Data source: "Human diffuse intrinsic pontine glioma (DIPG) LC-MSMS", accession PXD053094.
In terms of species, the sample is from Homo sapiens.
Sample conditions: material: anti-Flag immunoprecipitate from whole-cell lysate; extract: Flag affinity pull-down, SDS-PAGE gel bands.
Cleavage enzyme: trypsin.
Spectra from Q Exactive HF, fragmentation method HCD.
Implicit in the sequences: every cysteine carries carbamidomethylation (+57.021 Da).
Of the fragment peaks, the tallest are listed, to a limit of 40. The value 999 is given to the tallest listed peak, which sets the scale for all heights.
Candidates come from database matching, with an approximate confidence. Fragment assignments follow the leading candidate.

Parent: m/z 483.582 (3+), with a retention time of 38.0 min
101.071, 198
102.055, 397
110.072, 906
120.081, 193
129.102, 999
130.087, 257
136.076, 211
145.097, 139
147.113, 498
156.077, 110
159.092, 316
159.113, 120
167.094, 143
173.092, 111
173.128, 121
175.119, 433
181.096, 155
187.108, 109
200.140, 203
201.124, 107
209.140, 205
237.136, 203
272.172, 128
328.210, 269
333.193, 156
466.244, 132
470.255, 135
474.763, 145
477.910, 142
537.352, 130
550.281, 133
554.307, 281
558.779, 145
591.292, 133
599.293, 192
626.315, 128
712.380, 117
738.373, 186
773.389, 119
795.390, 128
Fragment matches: y1 147.113, y2 333.193, y3 470.255, y4 599.293, y5 712.380, b2 237.136, b9^2 558.779, y1-H2O 129.102, y1-NH3 130.087, b5-H2O 591.292, a2 209.140, precursor-NH3^3 477.910, imm(Q) 101.071, imm(E) 102.055, imm(H) 110.072, imm(W) 159.092
Call: HVKDEQIEHWK (prob. 99%)
Modified residues: none | Bonds covered: 6 of 10 | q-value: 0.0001 | Protein: Lysine-specific histone demethylase 1A (KDM1A, O60341) | Taxon: Homo sapiens